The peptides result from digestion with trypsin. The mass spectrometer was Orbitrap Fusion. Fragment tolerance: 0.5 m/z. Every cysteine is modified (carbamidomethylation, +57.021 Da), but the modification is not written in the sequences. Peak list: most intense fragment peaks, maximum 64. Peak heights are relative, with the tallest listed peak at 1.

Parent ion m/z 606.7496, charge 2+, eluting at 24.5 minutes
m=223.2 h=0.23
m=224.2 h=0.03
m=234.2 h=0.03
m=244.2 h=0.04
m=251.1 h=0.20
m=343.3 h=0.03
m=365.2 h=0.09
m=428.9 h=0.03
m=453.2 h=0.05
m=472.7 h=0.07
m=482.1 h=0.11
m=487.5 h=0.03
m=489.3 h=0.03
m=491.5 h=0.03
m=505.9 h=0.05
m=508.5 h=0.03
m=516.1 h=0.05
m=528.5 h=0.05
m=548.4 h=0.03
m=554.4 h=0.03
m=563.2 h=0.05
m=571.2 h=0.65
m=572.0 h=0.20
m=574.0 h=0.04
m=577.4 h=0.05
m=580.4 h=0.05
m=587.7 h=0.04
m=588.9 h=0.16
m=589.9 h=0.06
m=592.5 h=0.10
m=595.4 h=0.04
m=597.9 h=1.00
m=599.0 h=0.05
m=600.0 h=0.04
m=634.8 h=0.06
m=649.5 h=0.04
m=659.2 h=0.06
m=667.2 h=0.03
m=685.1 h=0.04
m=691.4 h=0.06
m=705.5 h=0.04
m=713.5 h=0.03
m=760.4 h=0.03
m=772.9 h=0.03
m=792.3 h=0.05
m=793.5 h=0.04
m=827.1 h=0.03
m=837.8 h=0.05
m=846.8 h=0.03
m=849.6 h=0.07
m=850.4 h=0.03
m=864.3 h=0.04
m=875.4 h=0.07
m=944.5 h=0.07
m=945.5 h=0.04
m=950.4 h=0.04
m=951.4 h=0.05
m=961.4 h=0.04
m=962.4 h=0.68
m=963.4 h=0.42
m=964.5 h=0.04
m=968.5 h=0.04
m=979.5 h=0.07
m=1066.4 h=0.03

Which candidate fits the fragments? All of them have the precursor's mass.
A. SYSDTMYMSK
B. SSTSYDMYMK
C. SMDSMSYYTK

Best fit: A
For the b and y ions, the match counts are 15 for A, 4 for B and 4 for C.

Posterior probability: 99%
Labelled peaks:
234.2  y2
365.2  y3
659.2  y5
760.4  y6
875.4  y7
962.4  y8
482.1  y8++
251.1  b2
453.2  b4
685.1  b6
979.5  b8
1066.4  b9
667.2  b6-H2O
961.4  b8-H2O
223.2  a2
597.9  prec-H2O++
963.4  y8 iso1